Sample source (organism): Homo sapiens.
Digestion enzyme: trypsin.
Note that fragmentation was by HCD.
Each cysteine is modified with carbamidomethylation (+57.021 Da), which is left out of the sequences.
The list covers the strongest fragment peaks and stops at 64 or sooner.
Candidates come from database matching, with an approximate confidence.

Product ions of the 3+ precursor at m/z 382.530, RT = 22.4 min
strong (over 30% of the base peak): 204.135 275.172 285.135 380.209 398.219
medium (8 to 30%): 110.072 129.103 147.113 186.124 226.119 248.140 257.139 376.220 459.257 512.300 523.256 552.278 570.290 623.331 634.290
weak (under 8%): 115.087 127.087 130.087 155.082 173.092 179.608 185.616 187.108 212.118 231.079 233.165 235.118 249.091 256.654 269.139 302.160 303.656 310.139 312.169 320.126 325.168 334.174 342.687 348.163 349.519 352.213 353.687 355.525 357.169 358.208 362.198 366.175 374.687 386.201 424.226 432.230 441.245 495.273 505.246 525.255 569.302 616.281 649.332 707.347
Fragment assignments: y1 (147.113); y2 (204.135); y3 (275.172); y4 (376.220); y5 (523.256); y7²⁺ (374.687); b2 (285.135); b3 (398.219); b4 (495.273); b4²⁺ (248.140); b5 (623.331); b5²⁺ (312.169); y1-H2O (129.103); y1-NH3 (130.087); y2-H2O (186.124); y2-NH3 (187.108); y4-H2O (358.208); y4-H2O²⁺ (179.608); y5-CH4SO (459.257); y5-H2O (505.246); y6-NH3 (634.290); y7-CH4SO²⁺ (342.687); y7-NH3²⁺ (366.175); b3-H2O (380.209); b5-NH3²⁺ (303.656); a2 (257.139); int. TA-H2O (155.082); int. TA (173.092); int. PQ (226.119); int. M[+15.9949]T-H2O (231.079); int. M[+15.9949]T (249.091); int. M[+15.9949]TA (320.126); imm H (110.072)
Candidate peptides: {"HFIPQM[+15.9949]TAGK": "99%"}
PTMs: oxidation on M6; Theoretical neutral mass: 1144.5699 Da; Matched intensity: 81%; Cleavages seen: 8 of 9; Source protein: Long-chain specific acyl-CoA dehydrogenase, mitochondrial (ACADL, P28330); Location: 156-165